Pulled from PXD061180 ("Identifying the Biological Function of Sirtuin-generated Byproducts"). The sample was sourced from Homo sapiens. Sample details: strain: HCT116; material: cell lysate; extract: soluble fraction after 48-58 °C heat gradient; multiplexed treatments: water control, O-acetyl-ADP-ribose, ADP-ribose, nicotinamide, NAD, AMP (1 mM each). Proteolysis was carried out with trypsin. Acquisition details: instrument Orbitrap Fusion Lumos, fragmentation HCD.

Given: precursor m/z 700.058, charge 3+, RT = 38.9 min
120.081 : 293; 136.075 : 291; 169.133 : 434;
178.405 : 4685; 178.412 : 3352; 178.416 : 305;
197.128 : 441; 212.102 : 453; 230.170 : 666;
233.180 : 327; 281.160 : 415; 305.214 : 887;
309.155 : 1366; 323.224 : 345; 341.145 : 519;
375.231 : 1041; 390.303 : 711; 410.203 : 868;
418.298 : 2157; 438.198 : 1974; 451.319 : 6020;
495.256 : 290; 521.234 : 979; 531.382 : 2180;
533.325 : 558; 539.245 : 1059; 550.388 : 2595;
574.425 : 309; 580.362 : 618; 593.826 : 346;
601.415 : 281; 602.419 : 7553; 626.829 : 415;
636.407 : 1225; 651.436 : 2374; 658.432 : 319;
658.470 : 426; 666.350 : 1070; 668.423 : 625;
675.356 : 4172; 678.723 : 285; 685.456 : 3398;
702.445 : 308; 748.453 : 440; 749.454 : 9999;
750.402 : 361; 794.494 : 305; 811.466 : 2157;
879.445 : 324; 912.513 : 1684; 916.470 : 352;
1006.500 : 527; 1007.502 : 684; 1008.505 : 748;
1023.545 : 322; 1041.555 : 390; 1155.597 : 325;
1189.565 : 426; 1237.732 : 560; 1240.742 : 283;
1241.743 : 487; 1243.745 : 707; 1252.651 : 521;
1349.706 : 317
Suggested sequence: [TMTpro]-LLAM[Oxidation]PPNETC[Carbamidomethyl]TVK[TMTpro]
P(correct): 99%
Molecular formula: C79[13C]14H158N18[15N]4O27S2
Calculated mass: 2097.1459 Da
Matched intensity: 68%
Bonds covered: 12 of 12
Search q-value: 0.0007
Measured neutral mass: 2097.152 Da
Residues the ladder does not order: none
Ions assigned: y1 = 451.319, y2 = 550.388, y3 = 651.436, y4 = 811.466, y5 = 912.513, y6 = 1041.555, y7 = 1155.597, y8 = 1252.651, y8(2+) = 626.829, y9 = 1349.706, y9(2+) = 675.356, b1 = 418.298, b2 = 531.382, b3 = 602.419, b4 = 749.454, y6-H2O = 1023.545, y9-H2O(2+) = 666.350, b4-CH4SO = 685.456, a1 = 390.303, a3 = 574.425, parent-CH4SO(3+) = 678.723, internal PN = 212.102, internal PPN = 309.155, internal PNE = 341.145, internal PPNE = 438.198, internal PPNET = 539.245, cleaved tag = 305.214